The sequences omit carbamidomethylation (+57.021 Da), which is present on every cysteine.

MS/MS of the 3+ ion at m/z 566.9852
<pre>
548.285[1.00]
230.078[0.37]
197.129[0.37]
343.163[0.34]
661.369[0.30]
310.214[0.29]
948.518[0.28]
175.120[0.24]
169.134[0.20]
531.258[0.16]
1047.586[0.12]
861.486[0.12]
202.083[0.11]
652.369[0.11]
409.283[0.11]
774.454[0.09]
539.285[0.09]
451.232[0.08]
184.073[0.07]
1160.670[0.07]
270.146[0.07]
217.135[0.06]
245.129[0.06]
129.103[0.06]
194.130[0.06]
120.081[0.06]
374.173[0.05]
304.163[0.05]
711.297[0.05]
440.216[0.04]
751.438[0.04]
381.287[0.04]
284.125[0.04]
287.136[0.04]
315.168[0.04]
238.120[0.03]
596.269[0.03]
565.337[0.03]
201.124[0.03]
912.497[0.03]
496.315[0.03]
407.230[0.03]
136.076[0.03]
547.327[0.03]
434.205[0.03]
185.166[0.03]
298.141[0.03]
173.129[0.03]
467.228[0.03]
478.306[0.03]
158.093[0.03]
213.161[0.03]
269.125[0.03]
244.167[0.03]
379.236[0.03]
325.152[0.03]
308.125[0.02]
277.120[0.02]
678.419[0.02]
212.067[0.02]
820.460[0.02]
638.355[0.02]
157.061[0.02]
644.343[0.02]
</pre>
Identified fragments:
ion	m/z
imm(F)	120.081
y1-NH3	158.093
int. PV-CO	169.134
int. SL-CO	173.129
y1	175.120
int. VI-CO	185.166
int. PV	197.129
int. SL	201.124
a2	202.083
b2-H2O	212.067
int. VI	213.161
int. PF-CO	217.135
b2	230.078
int. PF	245.129
int. FE	277.120
y2-NH3	287.136
y2	304.163
int. IPV	310.214
a3	315.168
b3-H2O	325.152
b3	343.163
int. PFE	374.173
int. PVIV	409.283
y3-NH3	434.205
b4	440.216
y3	451.232
int. PVIVS	496.315
y4-NH3	531.258
b5	539.285
y4	548.285
y5-NH3	644.343
b6	652.369
y5	661.369
b7	751.438
y6	774.454
b8-H2O	820.460
y7	861.486
y8	948.518
y9	1047.586
y10	1160.670
ID: NDIPVIVSSLLPFER
P(correct): 99%
Explained intensity: 86%
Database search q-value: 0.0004
Protein match: Ribosome biogenesis protein TSR1, putative (PF3D7_1451900, Q8IKV7)
Position in protein: 712-726
Taxon: Plasmodium falciparum
Precursor neutral mass: 1697.934 Da
Order not fixed by the main ion series: N1-D2

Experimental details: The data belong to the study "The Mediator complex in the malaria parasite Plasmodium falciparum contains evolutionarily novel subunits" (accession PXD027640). The origin of the sample is Plasmodium falciparum 3D7. Conditions of this sample: strain: 3D7; genotype: PfMed31 HA-tagged; treatment: bait: PfMed31-HA. Proteolysis was carried out with trypsin. Note that the instrument was Q Exactive.